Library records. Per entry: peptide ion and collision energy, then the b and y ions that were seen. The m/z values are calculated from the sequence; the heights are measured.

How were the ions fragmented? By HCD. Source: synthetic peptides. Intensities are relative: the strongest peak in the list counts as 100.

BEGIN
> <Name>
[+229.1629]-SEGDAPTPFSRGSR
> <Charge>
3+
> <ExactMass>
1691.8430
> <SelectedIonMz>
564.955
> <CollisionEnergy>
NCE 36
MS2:
175.1190 [8] = y1
317.2022 [3] = b1
319.1725 [4] = y3
403.7170 [13] = y7^2
446.2448 [5] = b2
502.7672 [8] = y9^2
503.2663 [7] = b3
538.2858 [100] = y10^2
618.2932 [76] = b4
624.3100 [4] = y12^2
688.8313 [3] = y13^2
689.3303 [36] = b5
759.8729 [5] = b13^2
806.4268 [7] = y7
887.4308 [5] = b7
907.4744 [1] = y8
END

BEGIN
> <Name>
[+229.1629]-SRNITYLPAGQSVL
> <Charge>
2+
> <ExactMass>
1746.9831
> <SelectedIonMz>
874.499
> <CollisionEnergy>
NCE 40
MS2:
132.1019 [13] = y1
231.1703 [27] = y2
317.2022 [10] = b1
473.3033 [19] = b2
539.3163 [100] = b7^2
587.3463 [15] = b3
587.8427 [36] = b8^2
623.3613 [39] = b9^2
651.8720 [37] = b10^2
671.3723 [11] = y7
700.4304 [10] = b4
715.9013 [31] = b11^2
716.4014 [34] = y13^2
784.4564 [62] = y8
801.4780 [28] = b5
947.5197 [55] = y9
964.5413 [91] = b6
1077.6254 [78] = b7
1302.7367 [20] = b10
END

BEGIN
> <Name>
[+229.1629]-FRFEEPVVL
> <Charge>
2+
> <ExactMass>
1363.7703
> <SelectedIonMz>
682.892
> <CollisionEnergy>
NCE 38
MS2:
132.1019 [5] = y1
231.1703 [16] = y2
377.2386 [2] = b1
405.2290 [18] = b4^2
427.2915 [2] = y4
469.7503 [34] = b5^2
518.2767 [100] = b6^2
533.3397 [2] = b2
567.8109 [65] = b7^2
617.3451 [19] = b8^2
809.4507 [5] = b4
938.4933 [12] = b5
1035.5461 [2] = b6
1134.6145 [14] = b7
1233.6830 [1] = b8
END